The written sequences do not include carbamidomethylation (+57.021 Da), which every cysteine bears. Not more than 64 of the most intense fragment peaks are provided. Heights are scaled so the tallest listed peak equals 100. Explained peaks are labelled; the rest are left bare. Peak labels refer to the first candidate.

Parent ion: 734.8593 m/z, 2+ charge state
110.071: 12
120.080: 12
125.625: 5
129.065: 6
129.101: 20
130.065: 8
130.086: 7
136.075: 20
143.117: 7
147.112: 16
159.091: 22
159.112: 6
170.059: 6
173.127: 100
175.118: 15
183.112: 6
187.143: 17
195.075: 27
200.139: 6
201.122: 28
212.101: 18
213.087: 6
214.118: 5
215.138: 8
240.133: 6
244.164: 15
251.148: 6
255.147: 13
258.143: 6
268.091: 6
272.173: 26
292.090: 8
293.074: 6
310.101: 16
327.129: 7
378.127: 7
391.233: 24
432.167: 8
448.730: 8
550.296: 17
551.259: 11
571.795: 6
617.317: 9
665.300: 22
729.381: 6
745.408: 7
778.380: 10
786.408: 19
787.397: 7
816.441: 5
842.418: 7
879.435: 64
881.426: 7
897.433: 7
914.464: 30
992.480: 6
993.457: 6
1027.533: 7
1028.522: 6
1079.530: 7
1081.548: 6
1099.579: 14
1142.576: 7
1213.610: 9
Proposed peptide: unknown
Precursor neutral mass: 1467.704 Da

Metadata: The sample comes from Homo sapiens. The sample: material: saliva. Proteins were digested with trypsin. Measured on Q Exactive (HCD).